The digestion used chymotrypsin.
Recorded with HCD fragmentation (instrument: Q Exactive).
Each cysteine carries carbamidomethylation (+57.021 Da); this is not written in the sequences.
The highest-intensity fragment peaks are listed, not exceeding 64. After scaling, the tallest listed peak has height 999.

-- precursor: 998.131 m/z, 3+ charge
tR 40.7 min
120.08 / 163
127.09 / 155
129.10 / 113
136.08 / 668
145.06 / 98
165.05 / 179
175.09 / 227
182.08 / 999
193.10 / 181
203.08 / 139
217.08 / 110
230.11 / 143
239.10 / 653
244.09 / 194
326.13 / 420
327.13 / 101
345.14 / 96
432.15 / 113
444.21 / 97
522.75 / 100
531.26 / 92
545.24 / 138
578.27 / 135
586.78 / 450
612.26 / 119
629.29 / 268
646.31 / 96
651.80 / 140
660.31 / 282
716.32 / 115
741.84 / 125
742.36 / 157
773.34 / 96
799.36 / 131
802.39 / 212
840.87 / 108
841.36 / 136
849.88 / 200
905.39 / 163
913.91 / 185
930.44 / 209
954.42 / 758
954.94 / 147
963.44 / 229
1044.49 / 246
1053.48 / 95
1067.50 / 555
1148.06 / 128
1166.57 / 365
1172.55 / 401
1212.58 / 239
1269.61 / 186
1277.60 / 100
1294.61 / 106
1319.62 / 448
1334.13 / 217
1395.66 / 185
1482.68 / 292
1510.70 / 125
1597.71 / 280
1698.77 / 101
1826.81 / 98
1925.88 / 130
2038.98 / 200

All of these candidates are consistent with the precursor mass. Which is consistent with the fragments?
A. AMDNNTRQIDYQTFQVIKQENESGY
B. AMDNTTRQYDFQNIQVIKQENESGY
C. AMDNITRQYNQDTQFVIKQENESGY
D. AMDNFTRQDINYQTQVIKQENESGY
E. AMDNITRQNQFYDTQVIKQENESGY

Result: E, AMDNITRQNQFYDTQVIKQENESGY. Per candidate, the matched b and y ions number 23 for A, 21 for B, 21 for C, 23 for D and 33 for E.

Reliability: firm
Assignments:
Imm-F	120.08
Imm-Y	136.08
internal SG	145.06
a2	175.09
y1	182.08
b2	203.08
internal DT	217.08
internal TQ	230.11
y2	239.10
internal EN	244.09
y3	326.13
internal DTQ-H2O	327.13
internal DTQ	345.14
b4	432.15
internal DNIT	444.21
b9²⁺	522.75
b5	545.24
b10-NH3²⁺	578.27
b10²⁺	586.78
b11-NH3²⁺	651.80
b11²⁺	660.31
b12²⁺	741.84
b13²⁺	799.36
b7	802.39
b14-H2O²⁺	840.87
b14-NH3²⁺	841.36
b14²⁺	849.88
b15-NH3²⁺	905.39
b15²⁺	913.91
b8	930.44
y8	954.42
b16-NH3²⁺	954.94
b16²⁺	963.44
b9	1044.49
y9	1067.50
b19²⁺	1148.06
y10	1166.57
b10	1172.55
b20²⁺	1212.58
b21²⁺	1269.61
y11-NH3	1277.60
b11	1319.62
b22²⁺	1334.13
y12	1395.66
b12	1482.68
y13	1510.70
b13	1597.71
b15	1826.81
b16	1925.88
b17	2038.98